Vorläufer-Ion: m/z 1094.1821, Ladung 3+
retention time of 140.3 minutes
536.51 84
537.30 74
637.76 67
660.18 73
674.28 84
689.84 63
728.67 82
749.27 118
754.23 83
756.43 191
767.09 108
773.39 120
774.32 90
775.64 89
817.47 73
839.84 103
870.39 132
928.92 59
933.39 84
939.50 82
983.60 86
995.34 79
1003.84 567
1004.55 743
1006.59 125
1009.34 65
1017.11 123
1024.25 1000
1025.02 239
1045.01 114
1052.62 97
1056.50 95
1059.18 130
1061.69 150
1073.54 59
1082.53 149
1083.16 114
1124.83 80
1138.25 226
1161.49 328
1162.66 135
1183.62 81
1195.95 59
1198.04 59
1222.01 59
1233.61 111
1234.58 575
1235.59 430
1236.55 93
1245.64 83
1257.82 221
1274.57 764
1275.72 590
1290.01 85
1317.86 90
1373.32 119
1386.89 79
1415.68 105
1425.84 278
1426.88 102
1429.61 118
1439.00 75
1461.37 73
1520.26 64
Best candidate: [+229.1629]-SEVESELSAIPDGFENIPEQLSC[+57.0215]ESER (probable, 90%)
Modifications: a TMT 6/10/11-plex tag on the N-terminus and carbamidomethylation on C23
Elemental formula: C135[13C]4H219N34[15N]O54S
Monoisotopic mass: 3279.5292 Da
Share of listed intensity explained: 46%
Cleavages seen: 6 of 26
Source protein: Flap endonuclease GEN homolog 1 (GEN1, Q17RS7)
Residues: 612-638
Order taken from the database: S1-E4, S5-E6, L7-A9, P11-I17, P18-L21, S22-R27
Ion assignments: y6 (767.09) | y10 (1234.58) | y17²⁺ (1003.84) | y21²⁺ (1195.95) | b4 (674.28) | b9 (1161.49) | b10 (1274.57) | b17²⁺ (1024.25) | b21²⁺ (1257.82) | y6-H2O (749.27) | b9+i (1162.66) | y10+i (1235.59) | b10+i (1275.72)

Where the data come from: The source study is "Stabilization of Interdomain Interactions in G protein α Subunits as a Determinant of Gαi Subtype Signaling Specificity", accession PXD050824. The analysed material came from Homo sapiens. Enzyme used for proteolysis: trypsin. Measured on Orbitrap Fusion (CID). Fragment masses are of low resolution, good to about 0.5 m/z.